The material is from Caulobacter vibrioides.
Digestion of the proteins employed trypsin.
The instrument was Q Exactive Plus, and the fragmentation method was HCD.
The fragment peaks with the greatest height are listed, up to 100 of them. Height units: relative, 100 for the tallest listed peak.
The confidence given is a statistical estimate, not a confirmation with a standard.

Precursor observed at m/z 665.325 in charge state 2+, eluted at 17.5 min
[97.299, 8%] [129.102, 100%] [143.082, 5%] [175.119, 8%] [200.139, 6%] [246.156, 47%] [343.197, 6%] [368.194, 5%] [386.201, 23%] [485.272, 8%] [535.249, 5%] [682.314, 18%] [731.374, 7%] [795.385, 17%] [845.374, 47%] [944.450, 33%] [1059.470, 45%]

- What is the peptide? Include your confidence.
  AAKDVYFSSDAR
Match probability: 99%
Close rivals: -

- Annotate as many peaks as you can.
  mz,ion
143.082,b2
175.119,y1
200.139,int(AK)
246.156,y2
343.197,int(KDV)
368.194,b4-H2O
386.201,b4
485.272,b5
535.249,y5
682.314,y6
845.374,y7
944.450,y8
1059.470,y9

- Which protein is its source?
  Chaperonin GroEL (groEL, B8H163), residues 2 to 13.

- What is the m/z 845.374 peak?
  mz=845.374; ion=y7; description=the last 7 residues (YFSSDAR), charge 1+

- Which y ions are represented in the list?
  y1, y2, y5, y6, y7, y8 and y9.